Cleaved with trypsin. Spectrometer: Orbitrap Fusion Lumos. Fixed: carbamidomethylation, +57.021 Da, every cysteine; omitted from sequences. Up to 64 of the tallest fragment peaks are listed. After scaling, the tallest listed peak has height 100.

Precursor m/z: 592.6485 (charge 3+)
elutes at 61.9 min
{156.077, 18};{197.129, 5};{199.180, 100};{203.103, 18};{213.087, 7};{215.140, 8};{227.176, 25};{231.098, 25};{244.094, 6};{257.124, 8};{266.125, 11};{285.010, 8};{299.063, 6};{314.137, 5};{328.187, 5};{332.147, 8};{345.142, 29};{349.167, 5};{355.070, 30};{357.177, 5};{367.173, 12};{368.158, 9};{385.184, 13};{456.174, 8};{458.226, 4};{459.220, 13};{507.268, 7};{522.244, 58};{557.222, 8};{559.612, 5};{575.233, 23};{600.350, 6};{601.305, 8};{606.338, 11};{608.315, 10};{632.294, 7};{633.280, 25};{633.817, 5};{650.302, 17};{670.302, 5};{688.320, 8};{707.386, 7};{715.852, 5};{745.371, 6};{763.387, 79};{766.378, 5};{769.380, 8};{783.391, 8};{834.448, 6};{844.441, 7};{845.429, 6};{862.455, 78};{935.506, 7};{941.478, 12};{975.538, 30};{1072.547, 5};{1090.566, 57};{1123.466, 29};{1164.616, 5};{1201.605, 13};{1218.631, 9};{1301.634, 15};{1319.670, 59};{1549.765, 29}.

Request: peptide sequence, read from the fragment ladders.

From precursor m/z 592.6485 and charge 3+, the neutral mass comes to 1774.924 Da.

y series read C-terminus first; origin at water plus a proton (19.018):
y1 156.077: +137.059 = H
y2 257.124: +101.047 = T
y3 385.184: +128.060 = Q
y4 522.244: +137.060 = H
y5 650.302: +128.058 = Q
y6 763.387: +113.085 = L/I
y7 862.455: +99.068 = V
y8 975.538: +113.083 = L/I
y9 1090.566: +115.028 = D
y10 1218.631: +128.065 = Q
y11 1319.670: +101.039 = T
y13 1549.765: +230.095 = tentatively E + T, or M + V, order unknown
From the final y ion to the full peptide (MH+): 226.17 = a mass that would fit L/I + L/I

So far the sequence reads {226.17}{230.095}TQDLVLQHQTH, with masses in place of the unread parts. L stands for leucine or isoleucine, which have the same mass.

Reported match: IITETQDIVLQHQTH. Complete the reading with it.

226.17 Da is II, whose residues add up to 226.168.
230.095 Da is TE, whose residues add up to 230.090.
Calculated mass 1774.921 Da; observed 1774.924 Da.

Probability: 99%
Interpreted peaks: 199.180 = a2 | 763.387 = y6 | 862.455 = y7 | 1319.670 = y11 | 522.244 = y4 | 1090.566 = y9 | 975.538 = y8 | 345.142 = internal TQD | 1549.765 = y13 | 231.098 = internal TE | 227.176 = b2 | 633.280 = y5-NH3 | 156.077 = y1 | 203.103 = internal TE-CO | 650.302 = y5 | 1201.605 = y10-NH3 | 385.184 = y3 | 367.173 = y3-H2O | 266.125 = internal QH | 1218.631 = y10 | 368.158 = y3-NH3 | 332.147 = internal TET | 783.391 = b7-H2O | 257.124 = y2 | 215.140 = internal IT | 601.305 = y10-NH3²⁺ | 632.294 = y5-H2O | 507.268 = internal LQHQ | 844.441 = y7-H2O | 213.087 = internal TE-H2O | 845.429 = y7-NH3 | 745.371 = y6-H2O | 244.094 = internal QD | 314.137 = internal TET-H2O | 357.177 = internal QDI | 197.129 = internal IT-H2O | 1072.547 = y9-H2O | 766.378 = y13-H2O²⁺ | 715.852 = y12-H2O²⁺ | 328.187 = internal DIV | 458.226 = internal TQDI